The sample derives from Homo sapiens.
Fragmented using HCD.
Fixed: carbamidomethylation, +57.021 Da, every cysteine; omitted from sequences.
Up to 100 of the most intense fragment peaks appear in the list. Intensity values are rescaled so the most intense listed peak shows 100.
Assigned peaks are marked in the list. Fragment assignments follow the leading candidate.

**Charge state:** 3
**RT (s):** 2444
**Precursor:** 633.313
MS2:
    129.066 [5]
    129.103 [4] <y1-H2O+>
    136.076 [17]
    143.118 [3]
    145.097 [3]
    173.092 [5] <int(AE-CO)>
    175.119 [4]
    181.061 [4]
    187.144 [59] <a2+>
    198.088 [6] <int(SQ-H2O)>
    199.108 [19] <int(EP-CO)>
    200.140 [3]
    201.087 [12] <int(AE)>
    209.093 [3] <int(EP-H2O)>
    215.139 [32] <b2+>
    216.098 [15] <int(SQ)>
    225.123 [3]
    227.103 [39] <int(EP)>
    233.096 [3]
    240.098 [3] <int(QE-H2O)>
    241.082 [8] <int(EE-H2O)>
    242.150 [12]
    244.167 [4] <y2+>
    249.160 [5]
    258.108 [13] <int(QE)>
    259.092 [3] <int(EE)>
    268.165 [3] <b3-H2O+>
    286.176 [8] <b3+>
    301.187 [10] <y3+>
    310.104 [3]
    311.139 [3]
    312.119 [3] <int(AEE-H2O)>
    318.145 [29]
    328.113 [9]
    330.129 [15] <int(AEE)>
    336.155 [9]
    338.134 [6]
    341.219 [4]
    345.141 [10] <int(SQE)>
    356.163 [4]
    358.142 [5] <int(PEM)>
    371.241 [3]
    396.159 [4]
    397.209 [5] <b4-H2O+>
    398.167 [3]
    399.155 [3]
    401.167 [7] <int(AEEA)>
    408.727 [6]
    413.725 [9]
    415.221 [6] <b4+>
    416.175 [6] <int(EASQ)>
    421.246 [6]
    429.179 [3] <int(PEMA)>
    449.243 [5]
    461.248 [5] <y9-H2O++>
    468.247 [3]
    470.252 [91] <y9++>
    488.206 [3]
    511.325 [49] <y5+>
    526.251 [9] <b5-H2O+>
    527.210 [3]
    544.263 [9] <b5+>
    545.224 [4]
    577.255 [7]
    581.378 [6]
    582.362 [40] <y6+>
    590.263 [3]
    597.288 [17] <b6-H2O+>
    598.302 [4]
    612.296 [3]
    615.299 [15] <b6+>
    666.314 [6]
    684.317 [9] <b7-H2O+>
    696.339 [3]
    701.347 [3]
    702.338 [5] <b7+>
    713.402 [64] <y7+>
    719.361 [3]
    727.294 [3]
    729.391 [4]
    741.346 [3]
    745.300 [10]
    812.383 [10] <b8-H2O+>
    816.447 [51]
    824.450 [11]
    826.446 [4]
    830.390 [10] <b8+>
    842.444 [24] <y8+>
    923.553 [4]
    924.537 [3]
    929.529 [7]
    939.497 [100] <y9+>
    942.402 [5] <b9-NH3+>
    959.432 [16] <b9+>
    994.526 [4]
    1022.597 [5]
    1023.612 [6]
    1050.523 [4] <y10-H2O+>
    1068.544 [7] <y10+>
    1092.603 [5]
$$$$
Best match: TLAEEASQEPEMAPLGPK 99%
Formula: C81H132N20O30S
Protein: Amyloid beta precursor protein binding family B member 1 (APBB1, O00213)
Protein positions: 94-111
Measured neutral mass: 1896.917 Da
Residues whose order the peaks leave open: T1-L2, P14-L15, P17-K18